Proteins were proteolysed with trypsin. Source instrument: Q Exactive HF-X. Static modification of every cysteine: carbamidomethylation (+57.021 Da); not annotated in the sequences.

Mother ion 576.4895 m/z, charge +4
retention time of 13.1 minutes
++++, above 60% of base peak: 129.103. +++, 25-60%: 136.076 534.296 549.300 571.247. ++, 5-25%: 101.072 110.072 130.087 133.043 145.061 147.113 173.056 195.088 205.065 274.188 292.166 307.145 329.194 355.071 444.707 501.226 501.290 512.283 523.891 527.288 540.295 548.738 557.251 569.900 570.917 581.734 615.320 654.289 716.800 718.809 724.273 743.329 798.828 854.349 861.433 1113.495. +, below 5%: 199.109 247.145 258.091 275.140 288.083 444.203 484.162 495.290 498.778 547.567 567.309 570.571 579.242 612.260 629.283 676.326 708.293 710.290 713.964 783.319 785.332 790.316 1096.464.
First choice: YKDGDQCEGHPCLNQGHCK (high, 99%)
Molecular formula: C92H139N31O33S3; Precursor error: -1.1 ppm; Bonds covered: 14 of 18; Neutral mass: 2301.929 Da
Fragment assignments: [(129.10, "y1-H2O"), (136.08, "imm Y"), (110.07, "imm H"), (557.25, "y9^2+"), (1113.50, "y9"), (307.15, "y2"), (147.11, "y1"), (501.23, "y4"), (798.83, "y13^2+"), (101.07, "imm Q"), (854.35, "y14-NH3^2+"), (130.09, "y1-NH3"), (292.17, "b2"), (718.81, "y12^2+"), (654.29, "y11^2+"), (724.27, "b12^2+"), (133.04, "imm C(cam)"), (743.33, "y6"), (548.74, "y9-NH3^2+"), (612.26, "y5-NH3"), (790.32, "y13-NH3^2+"), (579.24, "b5"), (629.28, "y5"), (288.08, "internal DGD"), (444.20, "y3"), (484.16, "internal CEGH"), (275.14, "b2-NH3"), (713.96, "y18^3+"), (1096.46, "y9-NH3")]